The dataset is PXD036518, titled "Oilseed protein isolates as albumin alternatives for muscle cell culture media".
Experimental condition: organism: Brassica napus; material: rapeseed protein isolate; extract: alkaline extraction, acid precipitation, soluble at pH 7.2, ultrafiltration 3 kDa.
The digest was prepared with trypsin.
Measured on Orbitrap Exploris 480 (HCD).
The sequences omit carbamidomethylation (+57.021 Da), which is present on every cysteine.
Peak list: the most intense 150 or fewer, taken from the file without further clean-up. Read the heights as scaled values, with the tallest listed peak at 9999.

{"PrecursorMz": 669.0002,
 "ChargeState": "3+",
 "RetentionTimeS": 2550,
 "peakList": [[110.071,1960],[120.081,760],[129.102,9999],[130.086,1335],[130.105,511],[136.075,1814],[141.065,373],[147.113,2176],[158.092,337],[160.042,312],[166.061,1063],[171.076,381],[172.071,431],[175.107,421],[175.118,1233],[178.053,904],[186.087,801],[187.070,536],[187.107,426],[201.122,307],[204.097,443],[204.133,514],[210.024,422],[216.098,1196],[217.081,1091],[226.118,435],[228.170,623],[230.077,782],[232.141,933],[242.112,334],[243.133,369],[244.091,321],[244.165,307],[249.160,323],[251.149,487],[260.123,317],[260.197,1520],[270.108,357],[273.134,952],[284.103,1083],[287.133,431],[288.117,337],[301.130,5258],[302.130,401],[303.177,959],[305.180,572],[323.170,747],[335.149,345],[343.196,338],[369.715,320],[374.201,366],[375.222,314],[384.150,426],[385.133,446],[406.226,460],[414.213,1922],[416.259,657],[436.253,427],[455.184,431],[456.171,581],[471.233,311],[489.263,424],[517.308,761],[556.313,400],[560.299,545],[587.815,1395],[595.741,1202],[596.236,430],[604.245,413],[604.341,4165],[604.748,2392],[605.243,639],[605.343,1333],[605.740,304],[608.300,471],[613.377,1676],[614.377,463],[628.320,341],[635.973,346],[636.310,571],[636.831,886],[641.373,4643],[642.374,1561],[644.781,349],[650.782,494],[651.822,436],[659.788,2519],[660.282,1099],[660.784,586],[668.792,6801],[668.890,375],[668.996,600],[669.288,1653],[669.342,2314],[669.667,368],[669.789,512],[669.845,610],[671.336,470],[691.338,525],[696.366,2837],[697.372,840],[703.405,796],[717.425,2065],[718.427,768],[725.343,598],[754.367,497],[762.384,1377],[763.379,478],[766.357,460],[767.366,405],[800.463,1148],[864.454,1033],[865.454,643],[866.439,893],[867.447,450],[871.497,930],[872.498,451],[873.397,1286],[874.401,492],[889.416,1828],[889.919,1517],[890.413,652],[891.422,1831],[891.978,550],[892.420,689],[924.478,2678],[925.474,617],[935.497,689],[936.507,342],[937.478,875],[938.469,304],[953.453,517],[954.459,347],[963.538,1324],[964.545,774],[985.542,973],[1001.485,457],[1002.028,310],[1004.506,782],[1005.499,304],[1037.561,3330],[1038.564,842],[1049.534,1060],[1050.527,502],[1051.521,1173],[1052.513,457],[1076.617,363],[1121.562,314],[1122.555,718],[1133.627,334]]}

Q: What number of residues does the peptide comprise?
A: Residue count: 18.

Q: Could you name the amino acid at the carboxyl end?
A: Lysine [K].

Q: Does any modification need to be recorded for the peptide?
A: No modification to report.

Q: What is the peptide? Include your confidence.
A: VKDNVDSDKIEAMANDLK (0.99)

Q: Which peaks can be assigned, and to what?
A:
y_1 147.113
y_2 260.197
y_3 375.222
y_4 489.263
y_5 560.299
y_6 691.338
y_7 762.384
y_8 891.422
y_9 1004.506
y_13^2+ 725.343
y_16^2+ 889.416
y_17^2+ 953.453
y_17^3+ 635.973
b_2 228.170
b_3 343.196
b_5 556.313
b_6 671.336
b_8 873.397
b_9 1001.485
y_1-H2O 129.102
y_1-NH3 130.086
y_14-NH3^2+ 766.357
parent^3+ 668.996
y_1-H2O isotope 130.105
y_17^3+ isotope 636.310
b_8 isotope 874.401
y_16^2+ isotope 889.919
y_16^2+ 2nd isotope 890.413
y_8 isotope 892.420